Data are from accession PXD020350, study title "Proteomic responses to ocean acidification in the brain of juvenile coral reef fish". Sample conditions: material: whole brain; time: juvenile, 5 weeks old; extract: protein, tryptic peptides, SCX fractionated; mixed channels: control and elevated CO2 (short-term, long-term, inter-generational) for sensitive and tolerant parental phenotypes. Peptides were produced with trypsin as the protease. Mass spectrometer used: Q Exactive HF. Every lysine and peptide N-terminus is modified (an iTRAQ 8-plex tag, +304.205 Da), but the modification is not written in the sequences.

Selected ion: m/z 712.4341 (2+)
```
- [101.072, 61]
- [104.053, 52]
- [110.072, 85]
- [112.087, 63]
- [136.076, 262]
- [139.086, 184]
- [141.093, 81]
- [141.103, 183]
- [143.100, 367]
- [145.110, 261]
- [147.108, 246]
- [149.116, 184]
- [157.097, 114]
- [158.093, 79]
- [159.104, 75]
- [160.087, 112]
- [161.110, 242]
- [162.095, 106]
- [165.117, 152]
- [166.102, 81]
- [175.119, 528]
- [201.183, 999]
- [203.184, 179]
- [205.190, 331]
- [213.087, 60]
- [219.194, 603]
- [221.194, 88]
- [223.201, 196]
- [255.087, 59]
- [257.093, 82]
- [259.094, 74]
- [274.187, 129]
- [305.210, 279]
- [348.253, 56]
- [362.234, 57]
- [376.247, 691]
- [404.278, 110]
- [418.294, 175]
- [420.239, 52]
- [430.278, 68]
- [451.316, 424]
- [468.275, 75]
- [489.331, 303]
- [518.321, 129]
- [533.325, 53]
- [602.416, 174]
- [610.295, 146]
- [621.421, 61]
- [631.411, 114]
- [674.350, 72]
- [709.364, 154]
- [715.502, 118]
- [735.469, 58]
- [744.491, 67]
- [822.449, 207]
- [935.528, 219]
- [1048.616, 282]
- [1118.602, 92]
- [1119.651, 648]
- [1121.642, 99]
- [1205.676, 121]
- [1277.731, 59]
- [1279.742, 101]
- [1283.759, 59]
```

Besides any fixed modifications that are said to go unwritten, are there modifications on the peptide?
Nope.

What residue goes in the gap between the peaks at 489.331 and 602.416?
That is a gap of 113.085, so it matches leucine or isoleucine (L/I) (residue mass 113.084).

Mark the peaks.
y(1) +R = 175.119, y(6) = 610.295, y(7) +V = 709.364, y(8) +L = 822.449, y(9) +I = 935.528, y(9)++ = 468.275, y(10) +L = 1048.616, b(1) +A = 376.247, b(2) +L = 489.331, b(3) +I = 602.416, b(4) +L = 715.502, y(1)-NH3 = 158.093, a(1) = 348.253, imm(R-NH3) = 112.087, imm(Y) = 136.076

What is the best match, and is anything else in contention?
ALILVGGYGTR
Confidence: secure
Other possibilities: none close
Likely co-fragmented peptide: GVGIISEGNETVEDIAAR, charge 3, m/z 712.05; its peaks: y(4) = 430.278, b(3) = 518.321, b(4) = 631.411, y(6) = 674.350, b(5) = 744.491